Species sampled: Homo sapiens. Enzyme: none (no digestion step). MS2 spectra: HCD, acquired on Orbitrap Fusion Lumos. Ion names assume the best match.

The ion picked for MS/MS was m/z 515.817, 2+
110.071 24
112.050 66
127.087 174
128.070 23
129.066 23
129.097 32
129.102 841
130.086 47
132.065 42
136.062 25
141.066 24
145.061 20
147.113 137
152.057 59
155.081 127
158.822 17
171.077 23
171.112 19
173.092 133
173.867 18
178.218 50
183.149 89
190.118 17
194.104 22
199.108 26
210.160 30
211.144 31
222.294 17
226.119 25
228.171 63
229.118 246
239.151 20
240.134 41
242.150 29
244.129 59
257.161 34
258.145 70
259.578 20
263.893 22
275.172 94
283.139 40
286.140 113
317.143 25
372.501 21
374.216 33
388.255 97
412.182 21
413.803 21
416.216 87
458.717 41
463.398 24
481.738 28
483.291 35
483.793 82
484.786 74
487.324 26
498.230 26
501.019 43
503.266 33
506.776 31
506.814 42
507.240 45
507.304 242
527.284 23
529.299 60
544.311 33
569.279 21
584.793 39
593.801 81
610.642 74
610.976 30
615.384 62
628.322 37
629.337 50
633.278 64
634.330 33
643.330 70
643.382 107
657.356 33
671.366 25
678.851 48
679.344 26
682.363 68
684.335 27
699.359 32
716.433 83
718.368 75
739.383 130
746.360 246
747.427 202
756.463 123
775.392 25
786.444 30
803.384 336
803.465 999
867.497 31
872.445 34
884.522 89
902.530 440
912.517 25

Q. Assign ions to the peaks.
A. y1+ at 147.113; y2+ at 275.172; y3+ at 388.255; y4+ at 487.324; y5+ at 615.384; y6+ at 716.433; y7+ at 803.465; y8+ at 902.530; b2+ at 228.171; b5+ at 544.311; b6+ at 643.382; b7+ at 756.463; b8+ at 884.522; y1-H2O+ at 129.102; y1-NH3+ at 130.086; y2-H2O+ at 257.161; y2-NH3+ at 258.145; y7-NH3+ at 786.444; b2-H2O+ at 210.160; b2-NH3+ at 211.144; b5-NH3+ at 527.284; b8-NH3+ at 867.497; precursor-H2O++ at 506.814; precursor-NH3++ at 507.304; int VSTQ at 416.216

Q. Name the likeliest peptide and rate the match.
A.
#1 KVSTQVLQK: 99%

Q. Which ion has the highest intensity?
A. Ion y7+ is the peak at m/z 803.465: the last 7 residues (STQVLQK), charge 1+.

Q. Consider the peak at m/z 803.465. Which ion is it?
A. m/z 803.465 is labelled y7+, which refers to the last 7 residues (STQVLQK), charge 1+.

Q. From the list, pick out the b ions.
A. b2, b5, b6, b7 and b8.